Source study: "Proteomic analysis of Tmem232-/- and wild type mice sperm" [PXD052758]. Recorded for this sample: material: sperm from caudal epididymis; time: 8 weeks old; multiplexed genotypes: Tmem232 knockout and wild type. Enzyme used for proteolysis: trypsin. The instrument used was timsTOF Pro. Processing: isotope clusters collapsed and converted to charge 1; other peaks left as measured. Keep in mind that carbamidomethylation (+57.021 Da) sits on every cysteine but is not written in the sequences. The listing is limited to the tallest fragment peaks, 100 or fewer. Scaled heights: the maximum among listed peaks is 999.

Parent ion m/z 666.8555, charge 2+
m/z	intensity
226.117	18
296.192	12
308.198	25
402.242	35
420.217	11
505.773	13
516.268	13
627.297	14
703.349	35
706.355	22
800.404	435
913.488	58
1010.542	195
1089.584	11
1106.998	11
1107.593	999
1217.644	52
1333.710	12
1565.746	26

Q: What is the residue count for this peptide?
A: It contains 11 residues.

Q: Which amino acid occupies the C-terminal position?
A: R (arginine).

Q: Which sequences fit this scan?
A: PQPPIPWDNLR
Conf.: almost certain
Lower-ranked matches: n/a

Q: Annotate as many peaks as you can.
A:
* 1107.59 = y9
* 800.40 = y6
* 1010.54 = y8
* 913.49 = y7
* 1217.64 = y10-H2O
* 402.24 = y3
* 703.35 = y5
* 308.20 = internal-PPI
* 706.36 = internal-PPIPWD
* 226.12 = b2
* 505.77 = y8²⁺
* 1089.58 = y9-H2O
* 420.22 = b4

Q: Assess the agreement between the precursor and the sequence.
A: Against the calculated m/z of 666.8566, the error is -1.6 ppm.